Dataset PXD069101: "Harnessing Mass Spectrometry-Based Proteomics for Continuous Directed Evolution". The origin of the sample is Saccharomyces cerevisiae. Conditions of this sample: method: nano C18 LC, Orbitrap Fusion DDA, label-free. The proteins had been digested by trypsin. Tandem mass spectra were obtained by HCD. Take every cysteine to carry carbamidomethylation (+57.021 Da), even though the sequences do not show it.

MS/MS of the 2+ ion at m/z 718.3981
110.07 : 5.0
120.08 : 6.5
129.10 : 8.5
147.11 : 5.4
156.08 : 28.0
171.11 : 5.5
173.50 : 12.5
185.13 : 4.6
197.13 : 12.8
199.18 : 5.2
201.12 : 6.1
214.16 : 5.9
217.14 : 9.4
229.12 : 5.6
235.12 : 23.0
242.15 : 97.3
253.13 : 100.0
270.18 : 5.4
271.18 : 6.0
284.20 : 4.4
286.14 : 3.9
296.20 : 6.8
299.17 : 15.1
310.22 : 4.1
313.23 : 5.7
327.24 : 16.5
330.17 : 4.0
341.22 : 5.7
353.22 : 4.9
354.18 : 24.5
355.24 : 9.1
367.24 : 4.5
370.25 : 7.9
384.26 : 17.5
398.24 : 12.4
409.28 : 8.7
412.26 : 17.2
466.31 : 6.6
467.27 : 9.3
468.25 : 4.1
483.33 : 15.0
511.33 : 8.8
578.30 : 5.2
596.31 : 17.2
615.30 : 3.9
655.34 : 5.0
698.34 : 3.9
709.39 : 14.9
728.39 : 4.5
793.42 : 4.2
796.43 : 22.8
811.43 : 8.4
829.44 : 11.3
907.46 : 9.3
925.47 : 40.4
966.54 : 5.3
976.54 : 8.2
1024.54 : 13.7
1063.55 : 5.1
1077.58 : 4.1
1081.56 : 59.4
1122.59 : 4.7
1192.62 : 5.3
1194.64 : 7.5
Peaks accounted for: 110.07 [immonium H], 156.08 [y1], 171.11 [int GL], 201.12 [int SI], 214.16 [a3], 229.12 [int VE], 235.12 [y2-18], 242.15 [b3], 253.13 [y2], 270.18 [int LGV], 284.20 [int GLL], 286.14 [int GVE], 327.24 [a4], 330.17 [int ESI], 341.22 [int GLLG], 354.18 [y3], 355.24 [b4], 384.26 [a5], 412.26 [b5], 467.27 [y4], 483.33 [a6], 511.33 [b6], 578.30 [y5-18], 596.31 [y5], 709.39 [y6], 796.43 [y7], 907.46 [y8-18], 925.47 [y8], 1024.54 [y9], 1063.55 [y10-18], 1081.56 [y10], 1194.64 [y11]
Plausible peptides:
* AGLLGVESIELTPH (0.99)
PTMs: none
Formula: C64H106N16O21
Precursor mass error: +6.8 ppm
Matched intensity: 74%
Cleavages seen: 11 of 13
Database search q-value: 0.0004
Taxon: Saccharomyces cerevisiae
Cleavage: one end was not made by the enzyme